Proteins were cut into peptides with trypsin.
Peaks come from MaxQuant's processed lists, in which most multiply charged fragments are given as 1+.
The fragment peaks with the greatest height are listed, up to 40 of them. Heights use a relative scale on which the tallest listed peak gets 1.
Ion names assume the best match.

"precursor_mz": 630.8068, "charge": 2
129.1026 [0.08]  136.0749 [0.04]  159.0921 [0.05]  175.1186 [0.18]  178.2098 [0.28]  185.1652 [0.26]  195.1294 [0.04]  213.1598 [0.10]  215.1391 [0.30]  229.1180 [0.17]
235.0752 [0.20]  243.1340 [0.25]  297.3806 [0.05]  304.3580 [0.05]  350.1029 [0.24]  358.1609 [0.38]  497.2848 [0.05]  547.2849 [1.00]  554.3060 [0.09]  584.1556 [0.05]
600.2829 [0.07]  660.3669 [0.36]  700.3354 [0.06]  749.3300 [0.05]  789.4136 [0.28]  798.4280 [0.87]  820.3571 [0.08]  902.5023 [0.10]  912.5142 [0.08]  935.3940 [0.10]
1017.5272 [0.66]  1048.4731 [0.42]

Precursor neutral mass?
Computed: 1259.599 Da. Method: (m/z − 1.00728) × 2.

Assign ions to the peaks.
175.1186 = y1 +R | 497.2848 = y4 +PPQ | 554.3060 = y5 +G | 798.4280 = y7 +PF | 235.0752 = b2 +M(+15.99)S | 350.1029 = b3 +D | 700.3354 = b7-CH4SO

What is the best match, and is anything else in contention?
M(+15.99)SDLPFGPPQR (almost certain)

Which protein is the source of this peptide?
ATP synthase F(0) complex subunit e, mitochondrial (LOC113492330, A0A7E5VBD6, Trichoplusia ni), residues 1 to 11.

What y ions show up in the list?
y1, y4, y5 and y7.

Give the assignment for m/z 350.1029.
The peak at m/z 350.1029 is the ion b3, which here means the first 3 residues (MSD), charge 1+.

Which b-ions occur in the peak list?
b2 and b3.